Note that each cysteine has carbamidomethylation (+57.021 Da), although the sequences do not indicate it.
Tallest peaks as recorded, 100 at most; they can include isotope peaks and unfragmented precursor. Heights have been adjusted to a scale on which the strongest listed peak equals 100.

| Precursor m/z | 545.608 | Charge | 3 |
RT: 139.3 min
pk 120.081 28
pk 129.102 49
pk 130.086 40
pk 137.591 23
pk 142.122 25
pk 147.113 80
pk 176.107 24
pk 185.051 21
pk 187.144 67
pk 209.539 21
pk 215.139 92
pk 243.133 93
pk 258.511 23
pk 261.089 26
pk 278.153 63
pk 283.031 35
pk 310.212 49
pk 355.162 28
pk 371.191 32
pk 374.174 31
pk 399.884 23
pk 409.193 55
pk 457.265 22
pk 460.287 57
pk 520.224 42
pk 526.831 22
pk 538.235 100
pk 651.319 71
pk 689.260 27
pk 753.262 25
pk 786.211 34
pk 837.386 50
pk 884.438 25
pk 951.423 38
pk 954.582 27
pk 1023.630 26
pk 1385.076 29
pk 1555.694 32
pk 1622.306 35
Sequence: LTLEQVNDAIEMMK
Match probability: 0.99
Molecular formula: C69H119N17O24S2
Calculated monoisotopic mass: 1633.8055 Da
Explained intensity: 63%
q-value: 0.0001
Source protein: Alcohol dehydrogenase 1-like (LOC115566408, A0A671WYC0)
Location: 382-395
Taxon: Sparus aurata
Precursor neutral mass: 1633.802 Da
Order not shown by the fragments: L1-T2, L3-E4, Q5-V6, D8-A9
Peak labels:
y4 538.235
int. LE 243.133
b2 215.139
y1 147.113
y5 651.319
a2 187.144
y2 278.153
y3 409.193
y7 837.386
b3-H2O 310.212
y1-H2O 129.102
y4-H2O 520.224
y1-NH3 130.086
y8 951.423
int. LEQ 371.191
int. IEM 374.174
int. EM 261.089
b4 457.265

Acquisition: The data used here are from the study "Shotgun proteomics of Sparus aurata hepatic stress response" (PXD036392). The biological material was derived from Sparus aurata. Experimental condition: material: liver; trial: net handling; time: 45 days. The proteins had been digested by trypsin. The measurements were made on Q Exactive.